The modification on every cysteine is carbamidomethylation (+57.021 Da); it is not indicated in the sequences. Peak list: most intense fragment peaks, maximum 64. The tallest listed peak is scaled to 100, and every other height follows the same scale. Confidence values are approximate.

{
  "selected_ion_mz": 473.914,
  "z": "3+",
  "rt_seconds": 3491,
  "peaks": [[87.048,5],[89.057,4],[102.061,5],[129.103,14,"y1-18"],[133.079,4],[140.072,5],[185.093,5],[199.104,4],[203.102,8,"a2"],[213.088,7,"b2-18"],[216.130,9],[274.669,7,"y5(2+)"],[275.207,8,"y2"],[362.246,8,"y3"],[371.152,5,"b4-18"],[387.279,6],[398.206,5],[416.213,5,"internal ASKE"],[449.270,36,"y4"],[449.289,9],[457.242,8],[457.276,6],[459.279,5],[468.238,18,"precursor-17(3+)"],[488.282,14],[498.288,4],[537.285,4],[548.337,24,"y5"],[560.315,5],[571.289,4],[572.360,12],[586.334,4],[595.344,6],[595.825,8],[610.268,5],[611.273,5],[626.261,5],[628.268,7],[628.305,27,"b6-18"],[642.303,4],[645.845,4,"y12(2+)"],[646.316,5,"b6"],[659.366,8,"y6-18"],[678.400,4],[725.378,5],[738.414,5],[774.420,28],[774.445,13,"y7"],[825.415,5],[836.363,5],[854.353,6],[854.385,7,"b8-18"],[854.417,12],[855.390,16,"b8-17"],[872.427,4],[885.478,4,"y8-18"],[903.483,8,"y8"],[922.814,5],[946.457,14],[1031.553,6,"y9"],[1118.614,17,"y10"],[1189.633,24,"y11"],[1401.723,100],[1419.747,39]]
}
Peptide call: ETASKEPEVSSKK
Est. probability: 0.99
Close rivals: none in contention
Modifications: none
Molecular formula: C59H102N16O24
Theoretical neutral mass: 1418.7253 Da
Share of listed intensity explained: 42%
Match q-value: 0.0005
Species: Helicobacter pylori

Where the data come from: Experimental condition: organism: Helicobacter pylori. The proteins had been digested by trypsin.